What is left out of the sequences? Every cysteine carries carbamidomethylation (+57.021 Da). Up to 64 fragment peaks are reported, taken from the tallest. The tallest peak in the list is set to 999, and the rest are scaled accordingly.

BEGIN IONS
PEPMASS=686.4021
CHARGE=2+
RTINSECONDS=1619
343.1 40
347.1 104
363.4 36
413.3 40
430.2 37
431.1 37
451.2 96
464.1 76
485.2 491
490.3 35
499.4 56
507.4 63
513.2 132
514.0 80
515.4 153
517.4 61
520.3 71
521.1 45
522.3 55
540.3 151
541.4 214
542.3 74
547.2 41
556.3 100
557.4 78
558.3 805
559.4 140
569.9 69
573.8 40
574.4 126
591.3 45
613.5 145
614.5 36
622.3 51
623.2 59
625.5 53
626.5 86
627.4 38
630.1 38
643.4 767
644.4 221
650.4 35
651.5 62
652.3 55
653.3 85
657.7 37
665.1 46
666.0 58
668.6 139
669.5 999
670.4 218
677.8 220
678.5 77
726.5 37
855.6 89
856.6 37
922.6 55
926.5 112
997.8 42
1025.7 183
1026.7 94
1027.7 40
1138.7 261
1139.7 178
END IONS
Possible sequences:
1. KRQAELEAVISK: confident, 99%
Monoisotopic mass: 1370.7882 Da
Error: +1.1 ppm
Bond coverage: 7 of 11
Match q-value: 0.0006
Precursor neutral mass: 1370.790 Da
What each peak is: 1138.7 is b10 | 677.8 is precursor-H2O^2+ | 1025.7 is b9 | 1139.7 is b10 iso1 | 613.5 is b5 | 926.5 is b8 | 1026.7 is b9 iso1 | 855.6 is b7 | 517.4 is y5 | 499.4 is y5-H2O | 413.3 is b3 | 856.6 is b7 iso1 | 726.5 is b6 | 614.5 is b5 iso1

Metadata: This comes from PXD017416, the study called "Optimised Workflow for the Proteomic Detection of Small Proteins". Sample organism: Bacillus subtilis subsp. subtilis str. 168. Protein cleavage by trypsin. How were the ions fragmented? By CID. Fragments were measured at unit resolution, so match them within 0.5 m/z.